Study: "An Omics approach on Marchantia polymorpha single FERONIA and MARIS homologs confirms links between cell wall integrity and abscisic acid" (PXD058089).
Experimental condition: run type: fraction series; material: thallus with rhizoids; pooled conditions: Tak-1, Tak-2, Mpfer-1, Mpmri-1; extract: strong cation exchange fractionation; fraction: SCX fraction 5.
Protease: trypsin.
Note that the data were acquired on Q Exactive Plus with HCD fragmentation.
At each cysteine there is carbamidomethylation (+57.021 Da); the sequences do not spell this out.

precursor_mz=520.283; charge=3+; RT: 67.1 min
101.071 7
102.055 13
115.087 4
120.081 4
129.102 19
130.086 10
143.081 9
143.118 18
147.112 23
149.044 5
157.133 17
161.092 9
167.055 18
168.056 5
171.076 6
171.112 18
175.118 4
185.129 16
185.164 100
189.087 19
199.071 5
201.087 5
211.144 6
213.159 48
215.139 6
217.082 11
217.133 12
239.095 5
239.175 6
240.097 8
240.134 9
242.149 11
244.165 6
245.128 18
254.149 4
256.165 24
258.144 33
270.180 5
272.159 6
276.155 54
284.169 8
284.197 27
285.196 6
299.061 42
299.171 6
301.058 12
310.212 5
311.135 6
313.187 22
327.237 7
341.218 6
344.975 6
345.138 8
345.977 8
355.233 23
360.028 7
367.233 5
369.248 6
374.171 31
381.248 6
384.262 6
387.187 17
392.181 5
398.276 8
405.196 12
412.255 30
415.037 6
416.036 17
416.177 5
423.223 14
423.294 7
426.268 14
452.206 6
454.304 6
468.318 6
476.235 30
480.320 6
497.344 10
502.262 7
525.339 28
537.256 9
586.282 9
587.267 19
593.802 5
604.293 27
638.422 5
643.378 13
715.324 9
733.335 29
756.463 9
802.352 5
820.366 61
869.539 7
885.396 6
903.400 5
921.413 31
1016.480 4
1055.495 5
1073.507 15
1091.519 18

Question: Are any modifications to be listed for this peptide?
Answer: No modification to report.

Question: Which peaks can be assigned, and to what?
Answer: 147.11: y1 +K | 276.16: y2 +E | 405.20: y3 +E | 476.24: y4 +A | 604.29: y5 +Q | 733.34: y6 +E | 820.37: y7 +S | 921.41: y8 +T | 1091.52: y10 +GL | 213.16: b2 +VL | 284.20: b3 +A | 355.23: b4 +A | 468.32: b5 +I | 525.34: b6 +G | 638.42: b7 +L | 129.10: y1-H2O | 130.09: y1-NH3 | 258.14: y2-H2O | 387.19: y3-H2O | 586.28: y5-H2O | 587.27: y5-NH3 | 715.32: y6-H2O | 802.35: y7-H2O | 903.40: y8-H2O | 452.21: y8-H2O++ | 1016.48: y9-H2O | 1073.51: y10-H2O | 537.26: y10-H2O++ | 593.80: y11-H2O++ | 185.16: a2 | 327.24: a4 | 497.34: a6 | 115.09: int AA-CO | 143.08: int AA | 143.12: int IG-CO | 157.13: int LA-CO | 161.09: int TS-CO | 171.08: int TS-H2O | 171.11: int IG | 185.13: int LA | 189.09: int TS | 199.07: int SE-H2O | 201.09: int AE | 215.14: int LT | 217.08: int SE | 242.15: int AIG | 254.15: int GLT-H2O | 256.17: int LAA | 272.16: int GLT | 313.19: int AAIG | 345.14: int SEQ | 369.25: int LAAI | 416.18: int SEQA | 101.07: imm. Q | 102.06: imm. E

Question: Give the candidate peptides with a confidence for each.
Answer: VLAAIGLTSEQAEEK
Chance of being right: 99%

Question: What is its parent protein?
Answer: Aminoacyl-transfer RNA synthetases class-II family profile domain-containing protein (AXG93_1913s1870, A0A176WL36), residues 594 to 608.

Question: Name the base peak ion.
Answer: The peak at m/z 185.164 is the ion a2, which here means the first 2 residues (VL), charge 1+, minus CO.

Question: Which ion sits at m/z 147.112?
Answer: The ion observed at m/z 147.112 is y1. It represents the last residue (K), charge 1+.